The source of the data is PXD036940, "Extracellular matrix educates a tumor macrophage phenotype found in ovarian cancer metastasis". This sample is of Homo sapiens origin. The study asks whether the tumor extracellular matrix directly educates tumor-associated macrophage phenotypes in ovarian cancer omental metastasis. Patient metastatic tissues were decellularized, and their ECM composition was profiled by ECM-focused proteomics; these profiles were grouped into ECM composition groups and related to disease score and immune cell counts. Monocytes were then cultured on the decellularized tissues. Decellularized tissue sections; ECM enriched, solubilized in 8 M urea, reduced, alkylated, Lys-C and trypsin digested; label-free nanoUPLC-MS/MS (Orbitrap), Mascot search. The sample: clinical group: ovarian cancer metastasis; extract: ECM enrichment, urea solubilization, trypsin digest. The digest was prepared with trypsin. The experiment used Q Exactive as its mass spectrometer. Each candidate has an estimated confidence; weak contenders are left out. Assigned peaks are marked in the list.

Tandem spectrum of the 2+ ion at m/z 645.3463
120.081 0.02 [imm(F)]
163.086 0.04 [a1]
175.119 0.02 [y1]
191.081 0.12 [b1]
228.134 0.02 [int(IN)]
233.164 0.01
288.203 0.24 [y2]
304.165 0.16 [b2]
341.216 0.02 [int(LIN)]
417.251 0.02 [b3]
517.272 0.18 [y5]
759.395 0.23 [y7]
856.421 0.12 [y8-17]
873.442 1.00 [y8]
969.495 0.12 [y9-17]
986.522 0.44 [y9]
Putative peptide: [Carbamyl]-FLINLEGGDIR
Assignment confidence: fairly high
Chemical formula: C57H92N16O18 | Theoretical neutral mass: 1288.6776 Da | Cleavages seen: 7 of 10 | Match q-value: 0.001 | Taxon: Homo sapiens | Observed mass: 1288.678 Da | Order not shown by the fragments: L5-E6, G7-D9